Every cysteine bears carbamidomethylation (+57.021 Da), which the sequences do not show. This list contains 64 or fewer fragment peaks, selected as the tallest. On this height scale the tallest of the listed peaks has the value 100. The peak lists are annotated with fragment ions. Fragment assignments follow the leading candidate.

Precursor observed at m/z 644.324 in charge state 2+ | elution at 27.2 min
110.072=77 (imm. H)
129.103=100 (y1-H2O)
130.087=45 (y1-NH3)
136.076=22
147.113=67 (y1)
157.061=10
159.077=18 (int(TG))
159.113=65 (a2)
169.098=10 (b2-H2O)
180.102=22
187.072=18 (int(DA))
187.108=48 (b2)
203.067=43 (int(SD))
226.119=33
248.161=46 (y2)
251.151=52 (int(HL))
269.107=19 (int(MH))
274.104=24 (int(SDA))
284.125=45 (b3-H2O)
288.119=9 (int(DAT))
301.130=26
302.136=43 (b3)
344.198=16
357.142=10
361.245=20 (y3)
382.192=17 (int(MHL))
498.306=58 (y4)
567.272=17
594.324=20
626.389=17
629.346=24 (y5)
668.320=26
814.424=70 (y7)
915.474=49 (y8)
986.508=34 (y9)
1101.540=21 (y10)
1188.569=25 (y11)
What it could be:
1. VSDATGQMHLTK - confident, 99%
Elemental formula: C53H90N16O19S; Share of listed intensity explained: 83%; Bonds covered: 10 of 11; Protein's organism: Equus caballus

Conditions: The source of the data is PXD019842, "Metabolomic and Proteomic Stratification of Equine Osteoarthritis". Sample origin: Equus caballus. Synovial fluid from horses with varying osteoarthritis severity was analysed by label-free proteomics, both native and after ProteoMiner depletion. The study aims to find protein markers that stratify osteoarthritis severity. Sample details: material: synovial fluid; extract: ProteoMiner depleted. The enzyme used for digestion was trypsin. Instrument for these spectra: Q Exactive.